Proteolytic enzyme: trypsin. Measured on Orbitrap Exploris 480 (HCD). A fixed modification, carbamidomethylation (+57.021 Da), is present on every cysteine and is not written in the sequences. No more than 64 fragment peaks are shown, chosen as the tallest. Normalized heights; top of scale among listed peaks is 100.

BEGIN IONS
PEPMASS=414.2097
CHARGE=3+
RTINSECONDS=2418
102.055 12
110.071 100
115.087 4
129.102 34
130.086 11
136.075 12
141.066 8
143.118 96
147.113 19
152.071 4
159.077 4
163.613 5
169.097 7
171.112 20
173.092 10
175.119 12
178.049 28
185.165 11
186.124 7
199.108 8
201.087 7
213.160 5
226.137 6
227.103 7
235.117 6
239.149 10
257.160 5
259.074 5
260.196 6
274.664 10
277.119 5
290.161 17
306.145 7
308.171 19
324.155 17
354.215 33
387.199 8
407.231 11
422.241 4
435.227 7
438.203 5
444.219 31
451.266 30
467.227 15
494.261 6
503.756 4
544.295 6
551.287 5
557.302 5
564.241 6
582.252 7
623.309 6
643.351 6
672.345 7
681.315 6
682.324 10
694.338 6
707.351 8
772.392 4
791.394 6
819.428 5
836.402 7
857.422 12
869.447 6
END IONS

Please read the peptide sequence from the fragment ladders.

Precursor (3+) at m/z 414.2097: neutral mass 1239.607 Da.

The y-ion series, read from the C-terminus, with a start of 19.018 (water plus a proton):
y1 147.113: +128.095 = K
y2 260.196: +113.083 = L/I
y3 407.231: +147.035 = M(+15.99)
y4 544.295: +137.064 = H
y5 707.351: +163.056 = Y
y6 836.402: +129.051 = E
From the final y ion to the full peptide (MH+): 404.21 = unidentified residues

From the N-terminus, the b series, with one proton (1.007) as its origin:
b2 171.112: +170.105 = a gap consistent with A + V, or G + L/I
b3 308.171: +137.059 = H

The complement of y 836.402 lies 97.05 from b 308.171: P

These steps get as far as [gap 170.105]HPEYHM[+15.9949]LK, leaving the gaps open. L is written for L/I.

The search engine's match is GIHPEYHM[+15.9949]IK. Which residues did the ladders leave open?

170.105 = GI (calculated 170.106)
Peptide mass: 1239.607 Da (calculated).

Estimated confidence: confident
Peak identities: imm E = 102.06, imm H = 110.07, y1-H2O = 129.10, y1-NH3 = 130.09, imm Y = 136.08, a2 = 143.12, y1 = 147.11, b2 = 171.11, internal PE-CO = 199.11, internal PE = 227.10, internal HP = 235.12, y2 = 260.20, b3-H2O = 290.16, b3 = 308.17, y3 = 407.23, y7-CH4SO(2+) = 435.23, y7(2+) = 467.23, y4 = 544.30, y5-CH4SO = 643.35, y5 = 707.35, y6-CH4SO = 772.39, y6 = 836.40, y7-CH4SO = 869.45